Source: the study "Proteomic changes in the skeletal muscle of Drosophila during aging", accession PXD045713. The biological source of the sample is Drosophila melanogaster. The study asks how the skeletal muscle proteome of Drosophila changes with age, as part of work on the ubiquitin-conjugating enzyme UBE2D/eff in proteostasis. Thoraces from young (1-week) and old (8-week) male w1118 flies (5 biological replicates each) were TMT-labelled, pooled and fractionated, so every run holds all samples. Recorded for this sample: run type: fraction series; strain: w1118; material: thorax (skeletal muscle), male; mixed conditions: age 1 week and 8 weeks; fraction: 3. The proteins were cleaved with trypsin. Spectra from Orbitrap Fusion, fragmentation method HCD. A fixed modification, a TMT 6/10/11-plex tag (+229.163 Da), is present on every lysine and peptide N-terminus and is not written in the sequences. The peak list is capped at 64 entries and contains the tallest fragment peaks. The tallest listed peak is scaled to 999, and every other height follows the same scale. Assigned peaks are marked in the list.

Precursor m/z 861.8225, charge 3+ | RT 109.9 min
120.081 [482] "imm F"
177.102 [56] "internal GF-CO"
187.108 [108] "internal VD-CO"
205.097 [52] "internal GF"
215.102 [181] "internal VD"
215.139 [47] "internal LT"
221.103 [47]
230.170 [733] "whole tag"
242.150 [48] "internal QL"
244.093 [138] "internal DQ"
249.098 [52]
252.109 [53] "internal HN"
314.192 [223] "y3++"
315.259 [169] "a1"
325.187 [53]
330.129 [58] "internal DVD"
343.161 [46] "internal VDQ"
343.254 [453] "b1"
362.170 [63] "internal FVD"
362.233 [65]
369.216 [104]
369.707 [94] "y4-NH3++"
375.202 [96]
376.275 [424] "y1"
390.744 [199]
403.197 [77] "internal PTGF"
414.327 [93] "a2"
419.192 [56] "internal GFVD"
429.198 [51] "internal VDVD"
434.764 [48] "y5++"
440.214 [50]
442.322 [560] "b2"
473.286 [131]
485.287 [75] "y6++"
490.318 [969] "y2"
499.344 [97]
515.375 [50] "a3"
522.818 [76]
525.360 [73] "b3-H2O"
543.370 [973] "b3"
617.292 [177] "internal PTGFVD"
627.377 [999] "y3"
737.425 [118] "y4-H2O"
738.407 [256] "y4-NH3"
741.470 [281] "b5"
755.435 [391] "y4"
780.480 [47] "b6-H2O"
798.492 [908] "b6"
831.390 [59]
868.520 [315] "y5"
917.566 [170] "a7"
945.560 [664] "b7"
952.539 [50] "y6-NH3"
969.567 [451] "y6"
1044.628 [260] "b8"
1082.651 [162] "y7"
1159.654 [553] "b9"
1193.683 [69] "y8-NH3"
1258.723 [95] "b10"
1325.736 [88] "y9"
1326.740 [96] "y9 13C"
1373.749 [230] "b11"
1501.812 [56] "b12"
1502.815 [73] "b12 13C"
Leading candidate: LVTPTGFVDVDQLTLQHNK 99%
Formula: C111[13C]8H193N27[15N]2O34
Error: -0.7 ppm
Cleavages seen: 17 of 18
From protein: Sulfide:quinone oxidoreductase, mitochondrial (Sqor, Q9VZF6)
Location: 312-330
Residues whose order the peaks leave open: P4-T5